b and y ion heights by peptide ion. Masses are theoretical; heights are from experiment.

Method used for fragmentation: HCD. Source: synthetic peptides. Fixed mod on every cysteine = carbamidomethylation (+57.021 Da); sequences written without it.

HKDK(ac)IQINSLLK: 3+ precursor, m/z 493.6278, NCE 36
147.11 96 y1
260.20 74 y2
266.16 36 b2
276.15 75 b4^2
332.69 39 b5^2
373.28 20 y3
381.19 12 b3
396.72 26 b6^2
453.26 17 b7^2
460.31 43 y4
551.29 94 b4
553.80 24 b9^2
574.36 89 y5
664.38 43 b5
687.44 100 y6
792.44 31 b6
815.50 43 y7
905.52 10 b7
928.58 4 y8
1106.60 5 b9

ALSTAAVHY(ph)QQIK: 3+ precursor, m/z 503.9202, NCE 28
147.11 8 y1
185.13 16 b2
260.20 3 y2
272.16 2 b3
448.70 8 y6^2
498.24 8 y7^2
533.76 9 y8^2
569.28 18 y9^2
619.80 13 y10^2
663.32 100 y11^2
719.86 5 y12^2
759.34 8 y5
896.40 16 y6
995.47 6 y7
1137.55 2 y9

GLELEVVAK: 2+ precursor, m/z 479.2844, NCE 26
147.11 7 y1
171.11 62 b2
218.15 20 y2
300.16 19 b3
317.22 22 y3
394.23 1 y7^2
413.24 3 b4
416.29 16 y4
450.77 2 y8^2
542.28 2 b5
545.33 32 y5
641.35 4 b6
658.41 60 y6
787.46 100 y7

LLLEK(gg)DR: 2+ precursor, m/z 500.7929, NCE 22
175.12 3 y1
227.18 59 b2
290.15 5 y2
340.26 8 b3
356.22 1 b5^2
387.71 44 y5^2
444.25 15 y6^2
469.30 4 b4
532.28 15 y3
661.33 35 y4
711.44 3 b5
774.41 100 y5
826.47 2 b6
887.49 8 y6

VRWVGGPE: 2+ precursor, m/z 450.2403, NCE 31
148.06 1 y1
245.11 62 y2
256.18 9 b2
302.13 7 y3
328.19 2 b6^2
359.16 3 y4
442.26 7 b3
541.32 14 b4
598.35 18 b5
655.37 100 b6
800.40 3 y7

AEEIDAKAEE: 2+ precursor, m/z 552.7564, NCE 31
148.06 44 y1
201.09 100 b2
277.10 3 y2
330.13 49 b3
348.14 1 y3
379.19 2 b7^2
388.20 3 y7^2
443.21 3 b4
476.24 20 y4
547.27 28 y5
558.24 3 b5
662.30 70 y6
757.37 13 b7
775.38 35 y7
904.43 40 y8
957.45 4 b9
1033.47 2 y9

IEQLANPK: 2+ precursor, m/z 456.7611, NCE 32
147.11 7 y1
243.13 56 b2
244.17 90 y2
271.67 2 y5^2
335.70 2 y6^2
358.21 39 y3
371.19 20 b3
429.25 57 y4
484.28 1 b4
542.33 60 y5
670.39 100 y6
799.43 75 y7

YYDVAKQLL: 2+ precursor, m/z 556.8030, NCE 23
132.10 19 y1
245.19 11 y2
327.13 38 b2
373.24 4 y3
434.71 10 b7^2
442.16 36 b3
475.27 3 y8^2
491.26 10 b8^2
501.34 13 y4
541.23 9 b4
572.38 39 y5
612.27 8 b5
671.45 20 y6
740.36 8 b6
786.47 100 y7
868.42 33 b7
949.54 15 y8
981.50 28 b8

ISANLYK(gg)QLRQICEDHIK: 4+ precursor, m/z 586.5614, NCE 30
147.11 18 y1
201.12 29 b2
260.20 10 y2
386.20 27 b4
397.26 15 y3
401.18 3 y6^2
499.29 7 b5
512.28 6 y4
561.30 7 y12^3
568.31 4 b13^3
599.80 31 y9^2
615.65 26 y13^3
641.33 10 y5
653.35 25 y14^3
656.35 30 y10^2
662.35 4 b6
691.36 37 y15^3
695.35 5 b16^3
715.04 38 y16^3
720.37 61 y11^2
733.04 3 b17^3
744.05 73 y17^3
801.36 22 y6
841.44 78 y12^2
914.44 16 y7
922.98 100 y13^2
979.52 37 y14^2
1036.54 25 y15^2
1042.50 10 y8

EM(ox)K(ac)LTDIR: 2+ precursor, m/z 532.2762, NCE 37
175.12 16 y1
277.09 2 b2
288.20 100 y2
394.24 2 y6^2
403.23 10 y3
445.22 1 b7^2
447.19 3 b3
504.28 32 y4
617.36 29 y5
787.47 29 y6